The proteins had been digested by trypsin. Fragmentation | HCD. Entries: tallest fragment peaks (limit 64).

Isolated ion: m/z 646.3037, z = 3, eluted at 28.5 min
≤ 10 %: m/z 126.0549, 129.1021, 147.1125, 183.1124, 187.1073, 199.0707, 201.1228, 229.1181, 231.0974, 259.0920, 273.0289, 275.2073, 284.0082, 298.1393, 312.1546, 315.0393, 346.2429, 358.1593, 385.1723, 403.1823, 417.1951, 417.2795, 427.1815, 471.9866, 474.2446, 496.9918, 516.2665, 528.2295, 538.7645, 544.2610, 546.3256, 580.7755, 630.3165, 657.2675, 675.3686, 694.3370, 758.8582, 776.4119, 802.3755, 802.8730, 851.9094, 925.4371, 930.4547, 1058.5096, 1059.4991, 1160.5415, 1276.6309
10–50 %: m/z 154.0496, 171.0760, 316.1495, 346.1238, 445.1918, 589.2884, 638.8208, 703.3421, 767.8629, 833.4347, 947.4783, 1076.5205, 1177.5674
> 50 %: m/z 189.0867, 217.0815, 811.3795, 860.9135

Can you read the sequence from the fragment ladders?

The precursor m/z of 646.3037 at charge 3+ translates to a neutral mass of 1935.889 Da.

From the C-terminus, the y series, with water plus one proton (19.018) as its origin:
y1 147.1125: +128.0947 = K
y2 275.2073: +128.0948 = K
y3 346.2429: +71.0356 = A
y4 417.2795: +71.0366 = A
y5 546.3256: +129.0461 = E
y6 675.3686: +129.0430 = E
y7 776.4119: +101.0433 = T
y8 833.4347: +57.0228 = G
y9 947.4783: +114.0436 = N
y10 1076.5205: +129.0422 = E
y11 1177.5674: +101.0469 = T
y12 1276.6309: +99.0635 = V
Delta (MH+ - last y): 660.27 = residues left unassigned

b series, read from the N-terminus, starting from a proton (1.007):
b2 217.0815: +216.0742 = a gap, perhaps D + T, or E + S
b3 316.1495: +99.0680 = V
b4 403.1823: +87.0328 = S

From b 403.1823, y 1276.6309 and the neutral mass: 258.09 = maybe E + E

So far the sequence reads <216.0742>VS<258.09>VTENGTEEAAKK, with masses in place of the unread parts.

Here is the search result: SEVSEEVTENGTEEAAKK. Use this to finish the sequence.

SE accounts for the 216.0742 gap (calc. 216.075).
EE accounts for the 258.09 gap (calc. 258.085).
Its calculated mass is 1935.891 Da, and the precursor gives 1935.889.

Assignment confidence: high, 99%
Peak assignments: b2 (217.0815), y15(2+) (811.3795), y16(2+) (860.9135), a2 (189.0867), y11 (1177.5674), int(SEE) (346.1238), y9 (947.4783), y13(2+) (703.3421), y14(2+) (767.8629), y8 (833.4347), int(EVSE) (445.1918), b3 (316.1495), y12(2+) (638.8208), y10 (1076.5205), y11(2+) (589.2884), y15-NH3(2+) (802.8730), y14-H2O(2+) (758.8582), y12 (1276.6309), y15-H2O(2+) (802.3755), y16-H2O(2+) (851.9094), y13-H2O(2+) (694.3370), y4 (417.2795), b3-H2O (298.1393), y11-NH3 (1160.5415), y1-H2O (129.1021), int(VT) (201.1228), int(EE) (259.0920), int(VS) (187.1073), y2 (275.2073), y5 (546.3256), y6 (675.3686), y1 (147.1125), y3 (346.2429), b2-H2O (199.0707), y9-NH3 (930.4547), y9(2+) (474.2446), y7 (776.4119), b4 (403.1823), int(TE) (231.0974), int(EEV) (358.1593), y10-H2O (1058.5096), int(VT-H2O) (183.1124), y10-NH3 (1059.4991), int(EV) (229.1181), y11-NH3(2+) (580.7755), b4-H2O (385.1723), y10(2+) (538.7645), y17(2+) (925.4371)